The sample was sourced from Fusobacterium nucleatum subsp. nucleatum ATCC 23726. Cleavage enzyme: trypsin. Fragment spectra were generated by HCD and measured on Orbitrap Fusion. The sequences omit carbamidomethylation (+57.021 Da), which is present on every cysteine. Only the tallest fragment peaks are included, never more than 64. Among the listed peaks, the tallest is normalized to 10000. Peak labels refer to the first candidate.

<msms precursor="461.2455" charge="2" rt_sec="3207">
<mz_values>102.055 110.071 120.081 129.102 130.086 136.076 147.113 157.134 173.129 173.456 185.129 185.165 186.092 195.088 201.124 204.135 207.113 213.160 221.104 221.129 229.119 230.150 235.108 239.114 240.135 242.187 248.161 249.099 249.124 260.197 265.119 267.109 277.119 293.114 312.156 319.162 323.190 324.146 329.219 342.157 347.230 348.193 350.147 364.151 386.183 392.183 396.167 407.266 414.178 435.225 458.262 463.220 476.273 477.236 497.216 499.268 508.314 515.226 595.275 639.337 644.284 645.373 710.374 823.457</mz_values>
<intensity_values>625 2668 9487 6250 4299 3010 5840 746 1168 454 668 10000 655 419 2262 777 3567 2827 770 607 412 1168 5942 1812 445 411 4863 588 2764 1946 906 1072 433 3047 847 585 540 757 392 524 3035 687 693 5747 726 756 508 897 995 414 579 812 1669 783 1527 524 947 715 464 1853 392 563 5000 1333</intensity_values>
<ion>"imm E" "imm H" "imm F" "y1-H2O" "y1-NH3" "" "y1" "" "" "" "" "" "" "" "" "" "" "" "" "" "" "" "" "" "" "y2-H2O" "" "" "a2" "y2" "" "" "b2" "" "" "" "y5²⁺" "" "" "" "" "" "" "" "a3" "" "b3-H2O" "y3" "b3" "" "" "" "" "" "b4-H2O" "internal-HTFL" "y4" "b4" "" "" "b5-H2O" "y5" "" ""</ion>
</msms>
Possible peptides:
1. FEHTFLK	99%
Mods: none; Calculated monoisotopic mass: 920.4756 Da; Explained intensity: 36%; Bond coverage: 5 of 6; Organism: Fusobacterium nucleatum; Neutral mass: 920.476 Da
Likely interfering peptide: VLAYEVTK (2+, m/z 461.77): b2 213.160, y2 248.161, y3 347.230, y4 476.273, y5 639.337, y6 710.374, y7 823.457